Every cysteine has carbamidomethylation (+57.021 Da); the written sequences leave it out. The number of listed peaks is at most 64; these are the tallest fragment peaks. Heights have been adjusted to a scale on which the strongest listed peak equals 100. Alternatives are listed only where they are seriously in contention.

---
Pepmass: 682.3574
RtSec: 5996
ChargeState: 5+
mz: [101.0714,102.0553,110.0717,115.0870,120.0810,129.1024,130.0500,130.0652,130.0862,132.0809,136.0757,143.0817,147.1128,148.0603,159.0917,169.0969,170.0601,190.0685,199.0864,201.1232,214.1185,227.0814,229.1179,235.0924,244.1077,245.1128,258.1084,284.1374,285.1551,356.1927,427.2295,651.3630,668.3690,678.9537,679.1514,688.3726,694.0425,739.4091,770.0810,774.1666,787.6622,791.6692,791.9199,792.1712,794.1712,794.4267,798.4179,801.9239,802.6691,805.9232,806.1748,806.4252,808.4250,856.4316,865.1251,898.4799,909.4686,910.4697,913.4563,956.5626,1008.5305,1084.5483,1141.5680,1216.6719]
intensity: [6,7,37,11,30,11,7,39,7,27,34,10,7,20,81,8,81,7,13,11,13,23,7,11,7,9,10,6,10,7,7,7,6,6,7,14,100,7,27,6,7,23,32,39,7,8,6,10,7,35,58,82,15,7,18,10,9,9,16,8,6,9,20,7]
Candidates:
- WGPSRMVGLDIDSRLIHSARQNIRHYLSE selected as M+1: good, 90%
Modifications: none; Chemical formula: C148H236N48O43S; Calculated monoisotopic mass: 3405.7477 Da; Protein match: 7SK snRNA methylphosphate capping enzyme (MEPCE, Q7L2J0); Residues: 465-493; Taxon: Homo sapiens; Neutral mass: 3406.751 Da (M+1 peak)
Ions assigned:
148.0603,y1
235.0924,y2
694.0425,y17+++
770.0810,y19+++
808.4250,y20+++
865.1251,y22+++
244.1077,b2
130.0500,y1-H2O
1141.5680,y9-H2O
284.1374,b5-NH3++
356.1927,QNI internal
101.0714,Imm-Q
102.0553,Imm-E
110.0717,Imm-H
136.0757,Imm-Y
159.0917,Imm-W

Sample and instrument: The sample under study is from Homo sapiens. Sample details: material: cells; method: Q Exactive LC-MS/MS. MS2 fragmentation method: HCD.